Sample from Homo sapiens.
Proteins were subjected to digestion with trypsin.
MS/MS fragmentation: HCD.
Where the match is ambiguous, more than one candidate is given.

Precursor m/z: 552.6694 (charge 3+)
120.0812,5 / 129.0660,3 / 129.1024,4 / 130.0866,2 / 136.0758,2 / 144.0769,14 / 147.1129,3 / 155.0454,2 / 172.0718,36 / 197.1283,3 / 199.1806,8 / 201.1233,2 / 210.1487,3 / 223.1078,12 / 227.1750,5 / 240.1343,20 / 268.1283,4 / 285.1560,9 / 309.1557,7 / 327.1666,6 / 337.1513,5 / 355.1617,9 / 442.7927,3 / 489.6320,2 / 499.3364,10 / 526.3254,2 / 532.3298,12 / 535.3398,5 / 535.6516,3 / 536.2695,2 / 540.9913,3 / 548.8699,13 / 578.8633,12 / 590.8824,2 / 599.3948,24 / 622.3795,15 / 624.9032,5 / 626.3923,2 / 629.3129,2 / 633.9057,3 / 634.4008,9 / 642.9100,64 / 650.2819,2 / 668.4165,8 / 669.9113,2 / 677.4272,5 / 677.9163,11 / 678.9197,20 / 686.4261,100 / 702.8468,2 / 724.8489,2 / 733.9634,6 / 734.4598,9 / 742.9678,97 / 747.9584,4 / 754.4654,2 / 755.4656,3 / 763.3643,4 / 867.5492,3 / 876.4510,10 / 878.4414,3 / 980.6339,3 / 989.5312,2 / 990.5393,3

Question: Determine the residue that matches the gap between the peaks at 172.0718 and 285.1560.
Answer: The observed gap, 113.0842, agrees with the residue mass of leucine or isoleucine (L/I), 113.0841.

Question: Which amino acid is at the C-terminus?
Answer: Lysine [K].

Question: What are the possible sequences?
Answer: [Carbamyl]-QLSSTVLLQRLRAK
Confidence: very strong

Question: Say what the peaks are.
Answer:
147.1129  y1
442.7927  y7++
499.3364  y8++
548.8699  y9++
599.3948  y10++
642.9100  y11++
686.4261  y12++
742.9678  y13++
172.0718  b1
285.1560  b2
129.1024  y1-H2O
130.0866  y1-NH3
201.1233  y2-NH3
754.4654  y6-NH3
867.5492  y7-NH3
980.6339  y8-NH3
590.8824  y10-NH3++
633.9057  y11-H2O++
634.4008  y11-NH3++
677.4272  y12-H2O++
677.9163  y12-NH3++
733.9634  y13-H2O++
734.4598  y13-NH3++
268.1283  b2-NH3
355.1617  b3-NH3
144.0769  a1
199.1806  internal-LL-CO
227.1750  internal-LL

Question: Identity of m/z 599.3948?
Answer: Identity of m/z 599.3948: y10++ - the last 10 residues (TVLLQRLRAK), charge 2+.

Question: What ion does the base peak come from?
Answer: m/z 686.4261 is y12++: the last 12 residues (SSTVLLQRLRAK), charge 2+.

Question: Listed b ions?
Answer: b1 and b2.